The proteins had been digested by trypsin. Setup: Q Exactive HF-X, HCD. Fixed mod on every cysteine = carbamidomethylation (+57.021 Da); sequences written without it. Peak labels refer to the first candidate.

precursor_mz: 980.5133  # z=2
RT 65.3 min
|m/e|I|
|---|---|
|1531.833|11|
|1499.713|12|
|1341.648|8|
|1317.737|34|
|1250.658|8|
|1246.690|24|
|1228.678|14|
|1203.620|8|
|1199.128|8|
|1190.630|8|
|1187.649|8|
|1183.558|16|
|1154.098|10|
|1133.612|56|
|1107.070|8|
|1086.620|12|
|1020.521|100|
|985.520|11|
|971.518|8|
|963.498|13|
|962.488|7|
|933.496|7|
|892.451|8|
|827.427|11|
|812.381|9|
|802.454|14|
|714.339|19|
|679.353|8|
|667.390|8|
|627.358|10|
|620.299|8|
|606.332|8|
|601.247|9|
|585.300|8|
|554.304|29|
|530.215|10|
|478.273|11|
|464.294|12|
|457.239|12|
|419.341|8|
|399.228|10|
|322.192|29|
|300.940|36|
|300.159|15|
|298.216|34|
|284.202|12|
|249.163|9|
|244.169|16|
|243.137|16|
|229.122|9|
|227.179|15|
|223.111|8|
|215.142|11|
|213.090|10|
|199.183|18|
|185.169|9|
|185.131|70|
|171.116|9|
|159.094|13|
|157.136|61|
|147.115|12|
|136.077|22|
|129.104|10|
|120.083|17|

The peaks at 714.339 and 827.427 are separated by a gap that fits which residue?
The gap amounts to 113.088; the matching residue is leucine or isoleucine (L/I) at residue mass 113.084.

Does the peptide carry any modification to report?
Nope.

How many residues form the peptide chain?
Number of residues: 18.

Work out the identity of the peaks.
120.083 is immonium F; 215.142 is a2; 243.137 is b2; 284.202 is internal VAL; 300.159 is b3; 322.192 is y2; 399.228 is internal DVAL; 457.239 is internal VLED; 679.353 is y5; 714.339 is b7; 827.427 is b8; 963.498 is y8; 971.518 is precursor-H2O^2; 1020.521 is y9; 1133.612 is y10; 1228.678 is y11-H2O; 1246.690 is y11; 1317.737 is y12; 1531.833 is y14

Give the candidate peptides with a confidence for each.
- IEGEDVALIGANVLEDFR, probability 90%
Another precursor seems to contribute: AILYGTSAYFMDYFGLK (2+), giving 147.115 is y1; 185.131 is b2; 298.216 is b3; 464.294 is y4; 627.358 is y5; 1183.558 is y9; 1499.713 is y13